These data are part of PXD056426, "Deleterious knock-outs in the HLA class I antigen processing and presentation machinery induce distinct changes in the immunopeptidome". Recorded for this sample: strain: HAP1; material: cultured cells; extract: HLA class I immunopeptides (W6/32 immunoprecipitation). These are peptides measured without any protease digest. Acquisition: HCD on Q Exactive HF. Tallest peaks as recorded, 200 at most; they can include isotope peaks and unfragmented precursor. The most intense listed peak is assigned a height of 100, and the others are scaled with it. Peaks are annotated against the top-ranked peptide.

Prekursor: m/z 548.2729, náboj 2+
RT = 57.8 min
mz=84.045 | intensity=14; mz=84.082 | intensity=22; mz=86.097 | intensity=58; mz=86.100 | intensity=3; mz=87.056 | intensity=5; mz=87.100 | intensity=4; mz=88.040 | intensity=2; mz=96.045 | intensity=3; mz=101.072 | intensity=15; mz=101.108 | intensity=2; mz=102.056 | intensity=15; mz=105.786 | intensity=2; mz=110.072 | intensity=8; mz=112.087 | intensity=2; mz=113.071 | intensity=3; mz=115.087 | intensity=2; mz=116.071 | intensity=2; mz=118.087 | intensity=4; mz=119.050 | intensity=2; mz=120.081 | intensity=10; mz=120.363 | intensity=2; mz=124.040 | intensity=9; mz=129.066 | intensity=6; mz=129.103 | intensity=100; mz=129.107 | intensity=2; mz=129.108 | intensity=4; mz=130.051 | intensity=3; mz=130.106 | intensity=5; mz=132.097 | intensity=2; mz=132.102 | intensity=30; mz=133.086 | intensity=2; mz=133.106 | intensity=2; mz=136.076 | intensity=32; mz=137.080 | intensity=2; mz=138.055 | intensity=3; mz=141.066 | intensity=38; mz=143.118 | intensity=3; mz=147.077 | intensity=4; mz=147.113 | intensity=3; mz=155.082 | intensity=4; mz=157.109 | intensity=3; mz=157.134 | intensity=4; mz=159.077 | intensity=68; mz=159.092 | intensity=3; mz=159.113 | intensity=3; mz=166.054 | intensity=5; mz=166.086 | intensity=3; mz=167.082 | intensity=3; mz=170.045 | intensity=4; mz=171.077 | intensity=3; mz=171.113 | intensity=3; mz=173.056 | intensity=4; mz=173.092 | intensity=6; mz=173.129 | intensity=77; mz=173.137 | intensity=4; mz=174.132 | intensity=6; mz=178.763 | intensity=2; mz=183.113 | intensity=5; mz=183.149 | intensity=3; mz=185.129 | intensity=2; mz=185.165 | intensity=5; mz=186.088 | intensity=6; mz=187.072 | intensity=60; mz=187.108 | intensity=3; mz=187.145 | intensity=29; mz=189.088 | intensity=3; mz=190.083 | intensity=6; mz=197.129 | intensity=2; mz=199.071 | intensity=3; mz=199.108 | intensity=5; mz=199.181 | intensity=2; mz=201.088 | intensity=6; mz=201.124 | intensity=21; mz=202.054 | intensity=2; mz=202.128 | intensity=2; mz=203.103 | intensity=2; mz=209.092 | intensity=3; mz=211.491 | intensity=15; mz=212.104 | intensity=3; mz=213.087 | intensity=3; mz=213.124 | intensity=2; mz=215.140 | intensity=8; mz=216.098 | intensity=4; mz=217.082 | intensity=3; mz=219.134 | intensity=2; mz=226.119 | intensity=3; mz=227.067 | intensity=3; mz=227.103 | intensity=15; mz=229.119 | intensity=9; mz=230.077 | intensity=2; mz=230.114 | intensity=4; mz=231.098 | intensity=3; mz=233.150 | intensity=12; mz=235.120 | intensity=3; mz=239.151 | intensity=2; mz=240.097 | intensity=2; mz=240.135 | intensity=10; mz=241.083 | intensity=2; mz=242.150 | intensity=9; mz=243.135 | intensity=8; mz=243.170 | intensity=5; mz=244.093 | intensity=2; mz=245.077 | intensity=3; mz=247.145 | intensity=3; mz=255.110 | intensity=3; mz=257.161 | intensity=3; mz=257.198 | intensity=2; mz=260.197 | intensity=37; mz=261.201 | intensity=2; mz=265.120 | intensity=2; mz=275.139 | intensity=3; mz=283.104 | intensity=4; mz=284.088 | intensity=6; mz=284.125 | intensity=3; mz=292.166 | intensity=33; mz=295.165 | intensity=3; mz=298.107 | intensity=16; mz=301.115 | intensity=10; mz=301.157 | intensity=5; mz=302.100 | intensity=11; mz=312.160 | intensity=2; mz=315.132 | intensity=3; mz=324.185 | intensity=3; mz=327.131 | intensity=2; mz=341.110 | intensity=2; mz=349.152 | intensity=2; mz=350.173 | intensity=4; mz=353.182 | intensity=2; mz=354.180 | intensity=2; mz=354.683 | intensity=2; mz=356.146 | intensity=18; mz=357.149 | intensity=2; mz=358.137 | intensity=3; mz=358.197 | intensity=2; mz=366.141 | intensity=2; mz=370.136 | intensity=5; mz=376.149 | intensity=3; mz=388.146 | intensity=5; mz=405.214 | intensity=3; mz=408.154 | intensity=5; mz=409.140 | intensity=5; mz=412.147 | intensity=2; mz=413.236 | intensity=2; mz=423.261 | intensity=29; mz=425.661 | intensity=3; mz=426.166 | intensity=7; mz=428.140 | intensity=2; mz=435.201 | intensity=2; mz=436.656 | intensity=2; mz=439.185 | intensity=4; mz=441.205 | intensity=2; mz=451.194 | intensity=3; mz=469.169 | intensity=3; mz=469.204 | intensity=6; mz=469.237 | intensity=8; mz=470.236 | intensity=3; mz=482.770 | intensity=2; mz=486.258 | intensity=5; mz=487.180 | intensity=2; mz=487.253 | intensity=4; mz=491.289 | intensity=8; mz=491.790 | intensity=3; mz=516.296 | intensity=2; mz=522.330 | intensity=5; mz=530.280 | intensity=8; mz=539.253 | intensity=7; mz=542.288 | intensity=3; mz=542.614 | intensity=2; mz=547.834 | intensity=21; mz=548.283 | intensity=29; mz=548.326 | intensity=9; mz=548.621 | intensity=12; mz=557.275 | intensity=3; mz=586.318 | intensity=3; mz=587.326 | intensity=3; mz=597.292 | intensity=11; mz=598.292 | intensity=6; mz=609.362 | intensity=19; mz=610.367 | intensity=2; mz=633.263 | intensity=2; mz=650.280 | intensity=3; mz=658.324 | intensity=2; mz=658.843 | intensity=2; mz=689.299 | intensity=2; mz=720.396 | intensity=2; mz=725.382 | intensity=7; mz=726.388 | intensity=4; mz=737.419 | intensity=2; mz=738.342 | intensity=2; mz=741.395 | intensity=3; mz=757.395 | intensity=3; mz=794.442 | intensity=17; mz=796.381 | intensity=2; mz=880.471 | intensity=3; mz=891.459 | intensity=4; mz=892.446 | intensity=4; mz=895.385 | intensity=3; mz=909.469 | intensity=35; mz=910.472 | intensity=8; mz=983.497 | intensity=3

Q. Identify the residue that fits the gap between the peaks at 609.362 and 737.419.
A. The two peaks differ by 128.057; this matches glutamine (Q), residue mass 128.059.

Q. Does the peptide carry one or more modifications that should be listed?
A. No.

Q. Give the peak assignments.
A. 84.045 -> E-H2O immonium | 84.082 -> K-NH3 immonium | 86.097 -> L/I immonium | 87.100 -> L/I immonium iso1 | 88.040 -> D immonium | 101.072 -> Q immonium | 101.108 -> K immonium | 102.056 -> E immonium | 132.102 -> y1 | 133.106 -> y1 iso1 | 136.076 -> Y immonium | 137.080 -> Y immonium iso1 | 159.077 -> a2 | 187.072 -> b2 | 243.170 -> y2-NH3 | 260.197 -> y2 | 261.201 -> y2 iso1 | 284.088 -> b3-H2O | 301.115 -> internal DGQ | 302.100 -> b3 | 341.110 -> b4-H2O | 350.173 -> internal SVY | 388.146 -> internal DGQS | 423.261 -> y3 | 469.169 -> b5-H2O | 487.180 -> b5 | 522.330 -> y4 | 609.362 -> y5 | 610.367 -> y5 iso1 | 720.396 -> y6-NH3 | 737.419 -> y6 | 794.442 -> y7 | 891.459 -> y8-H2O | 892.446 -> y8-NH3 | 909.469 -> y8 | 910.472 -> y8 iso1

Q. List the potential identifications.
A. GEDGQSVYKL
Confidence in the match: very high

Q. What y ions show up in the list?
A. y1, y2, y3, y4, y5, y6, y7 and y8.

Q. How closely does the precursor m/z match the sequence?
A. Expected m/z 548.2695; deviation +6.2 ppm.

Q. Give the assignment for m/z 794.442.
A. m/z: 794.442 | Ion: y7 | Description: the last 7 residues (GQSVYKL), charge 1+